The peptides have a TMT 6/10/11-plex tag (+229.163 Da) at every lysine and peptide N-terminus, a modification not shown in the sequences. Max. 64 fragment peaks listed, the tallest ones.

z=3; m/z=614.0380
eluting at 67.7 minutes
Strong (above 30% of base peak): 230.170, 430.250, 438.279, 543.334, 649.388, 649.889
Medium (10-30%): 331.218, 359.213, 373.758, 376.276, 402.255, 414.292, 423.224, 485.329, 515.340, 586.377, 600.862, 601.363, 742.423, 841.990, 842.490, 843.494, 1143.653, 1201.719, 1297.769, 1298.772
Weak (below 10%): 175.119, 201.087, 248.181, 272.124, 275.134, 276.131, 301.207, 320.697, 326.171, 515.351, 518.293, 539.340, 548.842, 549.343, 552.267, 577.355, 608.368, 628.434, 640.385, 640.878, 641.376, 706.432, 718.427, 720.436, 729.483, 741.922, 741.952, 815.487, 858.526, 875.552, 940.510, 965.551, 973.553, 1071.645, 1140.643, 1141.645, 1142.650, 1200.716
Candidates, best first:
1. EAIPPLDETIRK [99%]
Modifications: only the fixed ones
Formula: C77[13C]8H144N18[15N]2O24
Intensity explained: 72%
Backbone bonds with an ion: 7 of 11
Source protein: Tryptophan 2,3-dioxygenase (v, P20351)
Location: 361-372
Measured neutral mass: 1839.092 Da
Order taken from the database: P5-D7, T9-R11
Peak annotations: 230.170 (whole tag) | 326.171 (int(PLD)) | 331.218 (a1) | 359.213 (b1) | 373.758 (y4 2+) | 376.276 (y1) | 402.255 (a2) | 423.224 (int(PPLD)) | 430.250 (b2) | 438.279 (y5 2+) | 515.340 (a3) | 515.351 (y2-NH3) | 543.334 (b3) | 552.267 (int(PPLDE)) | 600.862 (y8 2+) | 601.363 (y8 2+ iso1) | 628.434 (y3-NH3) | 640.385 (b4) | 640.878 (y9-NH3 2+) | 641.376 (y9-NH3 2+ iso1) | 649.388 (y9 2+) | 649.889 (y9 2+ iso1) | 729.483 (y4-NH3) | 858.526 (y5-NH3) | 875.552 (y5) | 965.551 (b7) | 973.553 (y6-NH3) | 1200.716 (y8) | 1201.719 (y8 iso1) | 1297.769 (y9) | 1298.772 (y9 iso1)

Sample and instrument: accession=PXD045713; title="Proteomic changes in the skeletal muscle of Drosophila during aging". The sample analysed here came from Drosophila melanogaster. Digestion protease: trypsin. Instrument: Orbitrap Fusion; fragmentation: HCD.